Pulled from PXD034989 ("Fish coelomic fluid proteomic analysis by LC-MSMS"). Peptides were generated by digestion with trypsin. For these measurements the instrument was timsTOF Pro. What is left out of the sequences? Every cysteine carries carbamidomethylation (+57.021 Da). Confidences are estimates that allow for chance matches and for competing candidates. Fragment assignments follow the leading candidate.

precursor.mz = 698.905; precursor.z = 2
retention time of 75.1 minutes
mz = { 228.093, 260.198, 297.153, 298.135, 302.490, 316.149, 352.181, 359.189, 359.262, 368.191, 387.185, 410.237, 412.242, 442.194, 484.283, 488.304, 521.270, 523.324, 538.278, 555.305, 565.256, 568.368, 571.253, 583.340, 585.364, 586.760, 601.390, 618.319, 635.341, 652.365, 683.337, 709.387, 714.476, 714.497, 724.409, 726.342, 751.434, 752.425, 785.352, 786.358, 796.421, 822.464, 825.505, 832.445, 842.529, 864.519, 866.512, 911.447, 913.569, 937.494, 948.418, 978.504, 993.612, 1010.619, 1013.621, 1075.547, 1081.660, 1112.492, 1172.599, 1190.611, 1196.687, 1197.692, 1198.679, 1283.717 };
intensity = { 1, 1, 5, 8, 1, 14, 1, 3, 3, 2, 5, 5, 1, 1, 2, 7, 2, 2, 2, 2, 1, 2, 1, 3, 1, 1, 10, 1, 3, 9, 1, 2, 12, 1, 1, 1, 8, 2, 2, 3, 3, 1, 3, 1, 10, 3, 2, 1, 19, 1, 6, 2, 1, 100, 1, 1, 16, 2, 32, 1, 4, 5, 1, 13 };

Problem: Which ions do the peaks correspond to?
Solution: [(1010.619, "y9"), (913.569, "y8"), (1081.660, "y10"), (316.149, "b3"), (1283.717, "y12"), (714.476, "y6"), (601.390, "y5"), (842.529, "y7"), (652.365, "int PAQIIE"), (298.135, "b3-H2O"), (488.304, "y4"), (1197.692, "y11 isotope"), (387.185, "b4"), (297.153, "int PAQ"), (410.237, "int PAQI"), (1196.687, "y11"), (825.505, "y7-NH3"), (359.262, "y3"), (359.189, "a4"), (796.421, "b8"), (368.191, "int APAQ"), (523.324, "int PAQII"), (993.612, "y9-NH3"), (683.337, "b7"), (260.198, "y2")]

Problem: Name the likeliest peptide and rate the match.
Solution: ISDAPAQIIEVLK
Estimated probability: 0.99

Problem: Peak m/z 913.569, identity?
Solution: The identity of the m/z 913.569 peak is y8: the last 8 residues (AQIIEVLK), charge 1+.

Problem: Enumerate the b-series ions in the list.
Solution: b3, b4, b7 and b8.

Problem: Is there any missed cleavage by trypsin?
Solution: No site was missed.

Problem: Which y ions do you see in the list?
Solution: y2, y3, y4, y5, y6, y7, y8, y9, y10, y11 and y12.